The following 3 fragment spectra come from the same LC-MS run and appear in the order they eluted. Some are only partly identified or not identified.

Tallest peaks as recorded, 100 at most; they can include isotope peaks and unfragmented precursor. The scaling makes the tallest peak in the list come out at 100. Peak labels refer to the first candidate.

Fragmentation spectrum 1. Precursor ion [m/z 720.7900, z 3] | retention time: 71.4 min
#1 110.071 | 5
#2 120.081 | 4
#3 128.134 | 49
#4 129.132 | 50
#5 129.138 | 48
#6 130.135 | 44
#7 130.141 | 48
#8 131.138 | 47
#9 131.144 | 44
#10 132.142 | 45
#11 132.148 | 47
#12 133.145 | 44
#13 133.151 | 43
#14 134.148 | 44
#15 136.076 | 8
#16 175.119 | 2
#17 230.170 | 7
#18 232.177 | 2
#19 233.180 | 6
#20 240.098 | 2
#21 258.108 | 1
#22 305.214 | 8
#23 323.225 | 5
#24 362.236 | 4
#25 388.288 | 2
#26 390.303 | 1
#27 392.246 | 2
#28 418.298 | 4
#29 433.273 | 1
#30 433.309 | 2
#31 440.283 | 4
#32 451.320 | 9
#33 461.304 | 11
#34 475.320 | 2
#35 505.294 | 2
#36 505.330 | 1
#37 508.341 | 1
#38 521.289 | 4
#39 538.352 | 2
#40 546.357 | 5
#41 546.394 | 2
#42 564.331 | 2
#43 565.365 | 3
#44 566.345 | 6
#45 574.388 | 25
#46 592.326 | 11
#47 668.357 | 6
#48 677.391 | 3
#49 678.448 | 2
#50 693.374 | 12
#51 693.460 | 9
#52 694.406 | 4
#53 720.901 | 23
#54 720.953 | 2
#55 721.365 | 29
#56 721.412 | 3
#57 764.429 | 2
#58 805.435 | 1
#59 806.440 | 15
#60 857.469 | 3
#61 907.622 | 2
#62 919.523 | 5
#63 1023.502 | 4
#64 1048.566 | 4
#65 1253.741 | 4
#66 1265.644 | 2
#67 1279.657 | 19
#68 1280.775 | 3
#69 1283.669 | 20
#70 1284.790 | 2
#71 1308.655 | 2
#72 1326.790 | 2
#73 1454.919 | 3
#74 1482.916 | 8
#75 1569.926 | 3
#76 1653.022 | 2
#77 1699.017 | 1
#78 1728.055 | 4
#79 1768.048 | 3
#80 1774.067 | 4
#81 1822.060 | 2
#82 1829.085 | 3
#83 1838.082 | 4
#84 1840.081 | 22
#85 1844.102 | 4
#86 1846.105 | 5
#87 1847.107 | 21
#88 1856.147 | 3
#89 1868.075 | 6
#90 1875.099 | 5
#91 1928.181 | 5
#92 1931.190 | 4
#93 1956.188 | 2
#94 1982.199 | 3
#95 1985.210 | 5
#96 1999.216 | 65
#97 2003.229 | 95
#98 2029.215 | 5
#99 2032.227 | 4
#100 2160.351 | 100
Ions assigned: 451.32 [y1]; 508.34 [y2]; 565.37 [y3]; 678.45 [y4]; 1253.74 [y9]; 362.24 [b1]; 475.32 [b2]; 907.62 [b3]; 1482.92 [b8]; 1653.02 [b10]; 433.31 [y1-H2O]; 1454.92 [a8]; 2160.35 [precursor]; 305.21 [cleaved tag]; 128.13 [reporter ion]; 129.13 [reporter ion]; 129.14 [reporter ion]; 130.14 [reporter ion]; 130.14 [reporter ion]; 131.14 [reporter ion]; 131.14 [reporter ion]; 132.14 [reporter ion]; 132.15 [reporter ion]; 133.15 [reporter ion]; 133.15 [reporter ion]; 134.15 [reporter ion]
Best candidate: [+304.2071]-GIK[+304.2071]PITLELGGK[+304.2071] with a sodium ion in place of a proton (+21.982 Da) (unlocalised)
Confidence: 0.40

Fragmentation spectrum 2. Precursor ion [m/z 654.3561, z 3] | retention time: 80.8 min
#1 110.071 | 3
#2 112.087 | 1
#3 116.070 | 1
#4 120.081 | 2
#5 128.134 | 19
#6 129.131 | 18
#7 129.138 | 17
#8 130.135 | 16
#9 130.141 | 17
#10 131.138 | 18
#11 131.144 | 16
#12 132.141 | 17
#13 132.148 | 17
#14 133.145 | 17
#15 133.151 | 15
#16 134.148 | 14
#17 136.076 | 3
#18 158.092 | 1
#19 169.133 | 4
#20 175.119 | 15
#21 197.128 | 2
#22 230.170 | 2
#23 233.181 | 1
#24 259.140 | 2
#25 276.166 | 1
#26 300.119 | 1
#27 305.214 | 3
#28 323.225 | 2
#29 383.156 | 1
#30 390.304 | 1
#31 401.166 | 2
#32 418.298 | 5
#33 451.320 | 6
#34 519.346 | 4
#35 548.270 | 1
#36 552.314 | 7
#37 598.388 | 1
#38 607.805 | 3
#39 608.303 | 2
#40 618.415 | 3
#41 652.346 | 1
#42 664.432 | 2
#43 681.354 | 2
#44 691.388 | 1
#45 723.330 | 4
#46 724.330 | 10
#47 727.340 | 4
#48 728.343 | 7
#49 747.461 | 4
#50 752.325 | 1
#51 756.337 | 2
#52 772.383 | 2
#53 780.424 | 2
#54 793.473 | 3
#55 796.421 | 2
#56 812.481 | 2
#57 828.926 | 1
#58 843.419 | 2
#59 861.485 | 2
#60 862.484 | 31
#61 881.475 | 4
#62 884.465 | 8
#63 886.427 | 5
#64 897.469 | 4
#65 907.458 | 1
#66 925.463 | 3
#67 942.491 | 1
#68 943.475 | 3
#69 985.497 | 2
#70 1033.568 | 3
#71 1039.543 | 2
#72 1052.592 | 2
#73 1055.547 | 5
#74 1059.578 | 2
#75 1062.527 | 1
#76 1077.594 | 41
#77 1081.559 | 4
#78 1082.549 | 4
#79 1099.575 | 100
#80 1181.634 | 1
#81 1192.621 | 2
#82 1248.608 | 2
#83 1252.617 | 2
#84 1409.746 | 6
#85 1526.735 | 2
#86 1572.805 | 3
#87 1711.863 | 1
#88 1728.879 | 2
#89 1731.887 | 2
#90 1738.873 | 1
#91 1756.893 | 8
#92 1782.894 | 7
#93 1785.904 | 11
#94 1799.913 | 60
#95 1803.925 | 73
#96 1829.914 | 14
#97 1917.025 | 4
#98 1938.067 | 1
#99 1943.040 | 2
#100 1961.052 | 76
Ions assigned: 175.12 [y1]; 276.17 [y2]; 552.31 [y4]; 681.35 [y5]; 780.42 [y6]; 881.48 [y7]; 1077.59 [y9]; 607.81 [y10(2+)]; 772.38 [y13(2+)]; 418.30 [b1]; 519.35 [b2]; 618.42 [b3]; 747.46 [b4]; 884.47 [b5]; 1181.63 [b8]; 1409.75 [b10]; 1572.81 [b11]; 158.09 [y1-NH3]; 259.14 [y2-NH3]; 1059.58 [y9-H2O]; 1526.74 [y13-NH3]; 390.30 [a1]; 1961.05 [precursor]; 112.09 [imm. R-NH3]; 136.08 [imm. Y]; 305.21 [cleaved tag]; 128.13 [reporter ion]; 129.13 [reporter ion]; 129.14 [reporter ion]; 130.14 [reporter ion]; 130.14 [reporter ion]; 131.14 [reporter ion]; 131.14 [reporter ion]; 132.14 [reporter ion]; 132.15 [reporter ion]; 133.15 [reporter ion]; 133.15 [reporter ion]; 134.15 [reporter ion]; 608.30 [y10(2+) M+1]
Best candidate: [+304.2071]-LTVEDPVTVEYITR with a sodium ion in place of a proton (+21.982 Da) (unlocalised)
Confidence: 0.90

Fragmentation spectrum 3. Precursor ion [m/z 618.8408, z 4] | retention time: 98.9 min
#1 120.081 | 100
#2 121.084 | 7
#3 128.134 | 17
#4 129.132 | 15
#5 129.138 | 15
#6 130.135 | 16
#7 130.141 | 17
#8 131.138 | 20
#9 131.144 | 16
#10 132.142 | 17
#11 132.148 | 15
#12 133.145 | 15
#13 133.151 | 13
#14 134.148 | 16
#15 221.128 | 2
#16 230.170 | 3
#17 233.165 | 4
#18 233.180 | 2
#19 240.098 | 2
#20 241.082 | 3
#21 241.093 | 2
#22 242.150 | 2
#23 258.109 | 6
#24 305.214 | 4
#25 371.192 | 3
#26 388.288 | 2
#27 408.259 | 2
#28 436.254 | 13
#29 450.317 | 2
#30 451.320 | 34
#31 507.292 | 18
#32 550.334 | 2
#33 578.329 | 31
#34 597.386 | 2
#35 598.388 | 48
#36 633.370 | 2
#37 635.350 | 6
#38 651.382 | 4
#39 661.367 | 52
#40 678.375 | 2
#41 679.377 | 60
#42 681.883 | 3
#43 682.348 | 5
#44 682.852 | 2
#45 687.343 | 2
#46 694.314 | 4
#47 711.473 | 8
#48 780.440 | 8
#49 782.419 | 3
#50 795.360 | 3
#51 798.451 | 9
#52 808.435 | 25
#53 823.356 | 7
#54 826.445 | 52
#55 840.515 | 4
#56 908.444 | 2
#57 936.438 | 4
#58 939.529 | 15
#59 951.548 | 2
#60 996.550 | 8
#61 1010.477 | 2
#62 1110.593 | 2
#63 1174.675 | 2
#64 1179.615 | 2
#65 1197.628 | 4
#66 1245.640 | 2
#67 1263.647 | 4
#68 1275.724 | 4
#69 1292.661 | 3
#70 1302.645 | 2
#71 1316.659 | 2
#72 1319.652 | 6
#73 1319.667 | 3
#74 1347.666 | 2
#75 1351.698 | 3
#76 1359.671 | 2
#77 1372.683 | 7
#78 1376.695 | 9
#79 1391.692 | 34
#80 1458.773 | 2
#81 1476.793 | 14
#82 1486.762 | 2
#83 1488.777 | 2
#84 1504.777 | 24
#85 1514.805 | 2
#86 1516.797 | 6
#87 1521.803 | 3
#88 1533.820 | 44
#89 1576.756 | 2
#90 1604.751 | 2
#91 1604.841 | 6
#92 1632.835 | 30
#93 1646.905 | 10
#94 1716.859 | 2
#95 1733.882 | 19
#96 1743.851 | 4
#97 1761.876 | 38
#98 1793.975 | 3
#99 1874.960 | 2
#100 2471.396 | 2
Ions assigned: -
Best candidate: unknown

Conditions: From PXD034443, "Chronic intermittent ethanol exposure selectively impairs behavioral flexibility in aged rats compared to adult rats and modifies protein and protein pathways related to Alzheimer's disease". Organism: Rattus norvegicus. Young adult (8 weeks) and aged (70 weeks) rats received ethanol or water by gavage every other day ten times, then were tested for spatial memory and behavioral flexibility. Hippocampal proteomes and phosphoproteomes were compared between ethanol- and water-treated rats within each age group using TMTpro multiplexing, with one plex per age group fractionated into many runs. Conditions of this sample: material: hippocampus; time: aged (70 weeks old at start); tmt mix: ethanol gavage and water gavage rats; fraction: 20. Proteolysis: trypsin. The mass spectrometer used for acquisition was Q Exactive HF.